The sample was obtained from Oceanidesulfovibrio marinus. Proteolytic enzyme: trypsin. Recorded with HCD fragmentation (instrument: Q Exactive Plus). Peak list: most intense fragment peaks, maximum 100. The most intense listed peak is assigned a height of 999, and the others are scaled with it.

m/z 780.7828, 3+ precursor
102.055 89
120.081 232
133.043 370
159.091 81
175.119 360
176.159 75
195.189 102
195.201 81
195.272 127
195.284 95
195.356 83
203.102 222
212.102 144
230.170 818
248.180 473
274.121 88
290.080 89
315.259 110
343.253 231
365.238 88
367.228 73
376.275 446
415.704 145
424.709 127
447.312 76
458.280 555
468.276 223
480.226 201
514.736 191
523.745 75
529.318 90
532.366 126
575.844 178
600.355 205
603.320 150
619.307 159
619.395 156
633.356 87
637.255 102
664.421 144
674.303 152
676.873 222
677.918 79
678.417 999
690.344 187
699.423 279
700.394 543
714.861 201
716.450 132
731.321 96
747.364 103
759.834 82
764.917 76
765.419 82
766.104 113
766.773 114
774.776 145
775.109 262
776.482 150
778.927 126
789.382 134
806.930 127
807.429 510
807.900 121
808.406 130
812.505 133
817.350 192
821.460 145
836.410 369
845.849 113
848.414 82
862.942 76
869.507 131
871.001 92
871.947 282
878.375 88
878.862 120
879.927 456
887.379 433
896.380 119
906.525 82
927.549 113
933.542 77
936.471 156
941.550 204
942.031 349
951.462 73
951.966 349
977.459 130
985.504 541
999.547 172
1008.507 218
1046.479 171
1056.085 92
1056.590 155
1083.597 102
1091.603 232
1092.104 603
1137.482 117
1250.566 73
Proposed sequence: (+229.16)-LDAAVLEGK(+229.16)PVGEQTQAR (99%)
Mods: a TMT 6/10/11-plex tag on the N-terminus and a TMT 6/10/11-plex tag on K9
Theoretical neutral mass: 2339.3215 Da
Error: +2.2 ppm
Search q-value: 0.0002
Residues the ladder does not order: G8-K9, P10-V11, G12-E13, T15-A17
Explained peaks: 175.119 is y1, 603.320 is y5, 789.382 is y7, 985.504 is y9, 700.394 is y11²⁺, 764.917 is y12²⁺, 821.460 is y13²⁺, 871.001 is y14²⁺, 942.031 is y16²⁺, 999.547 is y17²⁺, 343.253 is b1, 458.280 is b2, 529.318 is b3, 600.355 is b4, 699.423 is b5, 812.505 is b6, 941.550 is b7, 678.417 is b9²⁺, 776.482 is b11²⁺, 869.507 is b13²⁺, 933.542 is b14²⁺, 315.259 is a1, 774.776 is precursor-H2O³⁺, 775.109 is precursor-NH3³⁺, 102.055 is immonium E, 230.170 is intact tag, 765.419 is y12²⁺ isotope